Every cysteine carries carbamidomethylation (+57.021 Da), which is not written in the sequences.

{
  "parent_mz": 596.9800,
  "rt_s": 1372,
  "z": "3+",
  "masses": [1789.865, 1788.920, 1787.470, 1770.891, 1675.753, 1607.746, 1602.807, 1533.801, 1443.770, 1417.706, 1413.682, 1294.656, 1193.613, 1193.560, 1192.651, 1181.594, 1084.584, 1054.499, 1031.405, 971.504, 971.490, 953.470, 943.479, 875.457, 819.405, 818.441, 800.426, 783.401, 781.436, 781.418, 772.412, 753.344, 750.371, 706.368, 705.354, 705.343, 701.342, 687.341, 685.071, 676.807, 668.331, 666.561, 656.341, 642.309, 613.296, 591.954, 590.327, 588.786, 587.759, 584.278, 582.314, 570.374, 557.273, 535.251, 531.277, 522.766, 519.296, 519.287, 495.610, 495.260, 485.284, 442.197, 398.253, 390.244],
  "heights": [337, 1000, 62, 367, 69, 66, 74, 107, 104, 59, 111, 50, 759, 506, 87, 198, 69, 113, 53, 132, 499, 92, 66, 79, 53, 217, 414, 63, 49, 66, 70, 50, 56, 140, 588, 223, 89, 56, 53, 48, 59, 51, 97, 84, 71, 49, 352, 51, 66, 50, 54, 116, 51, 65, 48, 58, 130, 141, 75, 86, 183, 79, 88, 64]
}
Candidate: RIQSISDNGLDAESKR (99%)
PTMs: none
Formula: C72H125N25O28
Matched intensity: 45%
Backbone bonds with an ion: 9 of 15
Protein match: Dipeptidyl carboxypeptidase (D1632_05040, A0A3M7LCQ5)
Precursor neutral mass: 1787.918 Da
Annotation: 390.24 is y3+, 398.25 is b3+, 485.28 is b4+, 495.26 is y9++, 519.29 is y4+, 587.76 is y11-NH3++, 590.33 is y5+, 687.34 is y6-H2O+, 705.35 is y6+, 783.40 is b7-NH3+, 800.43 is b7+, 818.44 is y7+, 875.46 is y8+, 953.47 is b9-H2O+, 971.49 is b9+, 1084.58 is b10+, 1181.59 is b11-H2O+, 1788.92 is precursor+

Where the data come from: Material from Chryseobacterium nematophagum was analysed. Sample conditions: material: culture supernatant (secreted proteins); time: overnight culture; extract: TCA precipitation. The digest was prepared with trypsin. The instrument was timsTOF HT.